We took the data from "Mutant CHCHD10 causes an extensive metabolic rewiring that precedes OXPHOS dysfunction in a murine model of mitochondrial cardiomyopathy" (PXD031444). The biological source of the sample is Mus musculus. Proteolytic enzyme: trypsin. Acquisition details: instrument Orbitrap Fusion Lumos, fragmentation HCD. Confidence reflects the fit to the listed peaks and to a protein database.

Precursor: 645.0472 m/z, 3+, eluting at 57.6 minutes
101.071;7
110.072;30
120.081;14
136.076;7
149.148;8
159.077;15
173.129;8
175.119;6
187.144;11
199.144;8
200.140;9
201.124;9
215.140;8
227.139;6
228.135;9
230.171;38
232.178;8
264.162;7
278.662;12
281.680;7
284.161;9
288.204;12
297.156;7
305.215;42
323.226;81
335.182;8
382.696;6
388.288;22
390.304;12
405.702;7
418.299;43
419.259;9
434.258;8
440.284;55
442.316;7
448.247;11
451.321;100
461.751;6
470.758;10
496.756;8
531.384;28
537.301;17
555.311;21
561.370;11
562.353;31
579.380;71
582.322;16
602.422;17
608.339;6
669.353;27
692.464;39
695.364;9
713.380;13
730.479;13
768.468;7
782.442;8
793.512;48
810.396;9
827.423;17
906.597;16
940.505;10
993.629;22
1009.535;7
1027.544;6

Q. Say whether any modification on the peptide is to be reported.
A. Yes. Modification entry: a TMTpro tag on the N-terminus and a TMTpro tag on K12.

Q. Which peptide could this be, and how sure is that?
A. [TMTpro]-SASYNLSLTLQK[TMTpro]
Confidence in the match: 99%
Also possible: n/a

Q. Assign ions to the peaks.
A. [(451.32, "y1"), (579.38, "y2"), (793.51, "y4"), (305.22, "tag ion"), (692.46, "y3"), (562.35, "y2-NH3"), (993.63, "y6"), (827.42, "b5"), (906.60, "y5"), (713.38, "b4"), (561.37, "y2-H2O"), (940.51, "b6"), (695.36, "b4-H2O"), (810.40, "b5-NH3"), (1009.54, "b7-H2O"), (281.68, "y2-NH3²⁺"), (136.08, "Imm-Y"), (101.07, "Imm-Q"), (1027.54, "b7")]

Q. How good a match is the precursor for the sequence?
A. The error is +1.1 ppm relative to the theoretical m/z of 645.0465.

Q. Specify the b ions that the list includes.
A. b4, b5, b6 and b7.

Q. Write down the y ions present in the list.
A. y1, y2, y3, y4, y5 and y6.

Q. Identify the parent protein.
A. LIM domain-binding protein 3 (Ldb3, Q9JKS4), residues 71 to 82.